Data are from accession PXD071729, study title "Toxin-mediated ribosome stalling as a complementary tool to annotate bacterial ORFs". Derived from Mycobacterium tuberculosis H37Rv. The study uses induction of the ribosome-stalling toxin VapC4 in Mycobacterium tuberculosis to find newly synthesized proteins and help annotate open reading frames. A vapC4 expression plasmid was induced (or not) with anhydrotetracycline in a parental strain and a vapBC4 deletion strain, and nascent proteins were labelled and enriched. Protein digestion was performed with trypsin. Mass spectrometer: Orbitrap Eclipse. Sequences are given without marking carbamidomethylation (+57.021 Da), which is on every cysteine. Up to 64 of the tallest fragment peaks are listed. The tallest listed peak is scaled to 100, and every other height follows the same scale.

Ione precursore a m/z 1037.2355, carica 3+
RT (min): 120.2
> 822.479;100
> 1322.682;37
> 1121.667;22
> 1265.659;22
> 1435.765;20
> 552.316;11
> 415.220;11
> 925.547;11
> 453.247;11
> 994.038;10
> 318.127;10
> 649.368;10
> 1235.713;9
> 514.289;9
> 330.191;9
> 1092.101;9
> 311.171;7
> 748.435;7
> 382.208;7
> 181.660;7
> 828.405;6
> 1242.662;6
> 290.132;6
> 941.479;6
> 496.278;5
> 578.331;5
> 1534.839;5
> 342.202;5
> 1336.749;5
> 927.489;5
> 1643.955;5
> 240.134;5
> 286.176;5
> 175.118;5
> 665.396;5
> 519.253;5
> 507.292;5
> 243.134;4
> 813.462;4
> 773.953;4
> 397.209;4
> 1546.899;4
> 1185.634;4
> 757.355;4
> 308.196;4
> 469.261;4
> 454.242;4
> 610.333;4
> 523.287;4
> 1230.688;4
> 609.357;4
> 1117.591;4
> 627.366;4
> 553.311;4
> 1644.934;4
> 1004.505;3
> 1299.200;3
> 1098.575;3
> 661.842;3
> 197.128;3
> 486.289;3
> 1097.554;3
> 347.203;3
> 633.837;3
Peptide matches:
* TALEVLGGWPVPAAAAAVIGPAGVLATHGDTAR, near certain
Mods: none | Calculated monoisotopic mass: 3108.6720 Da | Precursor mass error: +4.1 ppm | Cleavages seen: 17 of 32 | Species: Mycobacterium tuberculosis | Precursor neutral mass: 3108.685 Da
Fragment annotation: 175.118 y_1+; 347.203 y_3+; 519.253 y_5+; 757.355 y_7+; 828.405 y_8+; 941.479 y_9+; 1097.554 y_11+; 1265.659 y_13+; 1322.682 y_14+; 661.842 y_14++; 1435.765 y_15+; 1534.839 y_16+; 994.038 y_22++; 1092.101 y_24++; 286.176 b_3+; 415.220 b_4+; 514.289 b_5+; 627.366 b_6+; 927.489 b_9+; 397.209 b_4-H2O+; 496.278 b_5-H2O+; 609.357 b_6-H2O+; 486.289 a_5+; 240.134 PAA internal; 311.171 PAAA internal; 342.202 LEV internal; 382.208 PAAAA internal; 453.247 PAAAAA internal; 507.292 PVPAAA internal
Probably co-isolated: MWLPPLTNPVPLNELIAR (2+, m/z 1037.58): 318.127 b_2+; 925.547 y_8+; 1121.667 y_10+; 1235.713 y_11+; 1336.749 y_12+; 1546.899 y_14+; 1643.955 y_15+